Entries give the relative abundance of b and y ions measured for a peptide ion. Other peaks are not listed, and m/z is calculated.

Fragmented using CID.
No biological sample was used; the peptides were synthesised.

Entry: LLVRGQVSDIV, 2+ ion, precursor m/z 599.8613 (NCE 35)
227.175 2 b2
231.170 3 y2
433.229 4 y4
482.345 4 b4
484.780 61 b9(2+)
486.777 2 y9(2+)
532.298 8 y5
541.322 100 b10(2+)
543.319 1 y10(2+)
667.425 5 b6
717.378 1 y7
766.493 19 b7
853.525 6 b8
873.479 2 y8
968.552 30 b9
972.547 3 y9
1081.636 3 b10

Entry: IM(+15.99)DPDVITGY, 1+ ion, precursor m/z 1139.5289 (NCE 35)
376.154 3 b3
453.234 1 y4
588.233 6 b5
687.302 58 b6
764.383 20 y7
800.386 100 b7
879.409 13 y8
901.434 33 b8
958.455 25 b9
1026.445 2 y9

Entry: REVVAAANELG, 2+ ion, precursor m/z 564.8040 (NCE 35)
189.123 3 y2
318.166 1 y3
385.219 3 b3
406.225 1 b8(2+)
432.209 14 y4
470.746 72 b9(2+)
484.288 7 b4
503.246 6 y5
527.288 100 b10(2+)
555.325 10 b5
574.283 2 y6
626.362 12 b6
645.320 5 y7
697.399 14 b7
744.389 2 y8
811.442 4 b8
940.485 37 b9

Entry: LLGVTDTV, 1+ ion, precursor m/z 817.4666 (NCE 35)
284.197 8 b3
334.161 2 y3
383.265 20 b4
435.209 18 y4
484.313 25 b5
534.277 6 y5
591.298 30 y6
599.340 53 b6
700.388 100 b7
704.383 5 y7

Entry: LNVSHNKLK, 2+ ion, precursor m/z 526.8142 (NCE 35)
228.134 72 b2
260.197 12 y2
276.150 5 b5(2+)
320.200 1 y5(2+)
327.203 16 b3
363.716 5 y6(2+)
388.292 7 y3
397.219 10 b7(2+)
413.251 48 y7(2+)
414.235 6 b4
453.761 36 b8(2+)
470.272 60 y8(2+)
502.335 28 y4
551.294 7 b5
639.394 30 y5
665.337 9 b6
726.426 100 y6
793.432 23 b7
825.494 47 y7
906.516 43 b8
939.537 4 y8